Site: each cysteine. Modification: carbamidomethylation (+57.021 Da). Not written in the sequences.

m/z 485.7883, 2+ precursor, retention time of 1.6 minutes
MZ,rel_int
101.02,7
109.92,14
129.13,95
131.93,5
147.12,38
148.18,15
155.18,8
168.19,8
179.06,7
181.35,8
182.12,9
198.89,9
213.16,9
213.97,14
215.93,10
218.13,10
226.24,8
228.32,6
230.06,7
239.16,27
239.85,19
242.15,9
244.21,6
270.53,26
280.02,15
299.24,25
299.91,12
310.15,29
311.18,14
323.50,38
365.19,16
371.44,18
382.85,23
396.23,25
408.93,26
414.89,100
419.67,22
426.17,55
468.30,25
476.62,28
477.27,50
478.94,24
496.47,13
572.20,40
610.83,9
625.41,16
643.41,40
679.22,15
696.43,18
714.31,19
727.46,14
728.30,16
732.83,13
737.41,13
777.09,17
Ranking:
* QKAAPEAKK [near certain]
Mods: none | Elemental formula: C42H75N13O13 | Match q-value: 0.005 | Measured neutral mass: 969.562 Da | Residues the ladder does not order: Q1-K2
Fragment annotation: 129.13: y1-H2O, 477.27: precursor-H2O^2+, 643.41: y6, 572.20: y5, 147.12: y1, 310.15: b3-H2O, 239.16: b2-H2O, 714.31: y7, 696.43: b7, 625.41: b6, 496.47: b5, 101.02: a1

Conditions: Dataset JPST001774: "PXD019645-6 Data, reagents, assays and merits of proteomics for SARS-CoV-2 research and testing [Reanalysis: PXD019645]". The sample was digested using trypsin. Run on Orbitrap Fusion Lumos. Expect fragment mass errors of up to 0.5 m/z.